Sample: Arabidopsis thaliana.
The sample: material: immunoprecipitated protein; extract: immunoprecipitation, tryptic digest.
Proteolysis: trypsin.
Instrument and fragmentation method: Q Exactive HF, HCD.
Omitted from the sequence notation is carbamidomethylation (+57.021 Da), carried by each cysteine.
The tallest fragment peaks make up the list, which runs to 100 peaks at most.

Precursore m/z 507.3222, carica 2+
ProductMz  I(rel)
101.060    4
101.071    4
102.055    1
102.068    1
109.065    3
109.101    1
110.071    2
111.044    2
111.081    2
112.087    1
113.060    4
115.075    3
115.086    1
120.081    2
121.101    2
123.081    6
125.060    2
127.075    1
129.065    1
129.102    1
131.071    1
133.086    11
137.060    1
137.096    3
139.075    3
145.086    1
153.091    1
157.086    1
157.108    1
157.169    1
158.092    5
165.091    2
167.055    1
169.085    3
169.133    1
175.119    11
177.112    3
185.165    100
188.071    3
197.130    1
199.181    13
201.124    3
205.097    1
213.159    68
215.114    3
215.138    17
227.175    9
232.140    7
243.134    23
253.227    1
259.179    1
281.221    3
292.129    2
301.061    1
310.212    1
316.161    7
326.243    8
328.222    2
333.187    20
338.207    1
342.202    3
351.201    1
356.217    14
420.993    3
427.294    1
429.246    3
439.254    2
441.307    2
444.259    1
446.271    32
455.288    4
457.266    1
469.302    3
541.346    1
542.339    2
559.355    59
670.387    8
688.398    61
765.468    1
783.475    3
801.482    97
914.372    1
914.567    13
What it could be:
- VLLELLTGR 55%
- VLLEILTGR 10%
- VLLELITGR 10%
- VLLEIITGR 10%
These differ only by I and L, which have the same mass.
Precursor neutral mass: 1012.630 Da
Assignments under the best match:
immonium E	102.06
immonium R-17	112.09
y_1-18	157.11
y_1-17	158.09
y_1	175.12
a_2	185.17
int. LT-18	197.13
int. LL-28	199.18
b_2	213.16
y_2-17	215.11
int. LT	215.14
int. LL	227.18
y_2	232.14
int. LE	243.13
int. LLT-18	310.21
y_3-17	316.16
b_3	326.24
int. LLT	328.22
y_3	333.19
int. LLE-18	338.21
int. LLE	356.22
a_4	427.29
y_4-17	429.25
y_4	446.27
b_4	455.29
int. ELLT	457.27
int. LLEL	469.30
y_5-18	541.35
y_5	559.36
y_6-18	670.39
y_6	688.40
y_7-18	783.48
y_7	801.48
y_8	914.57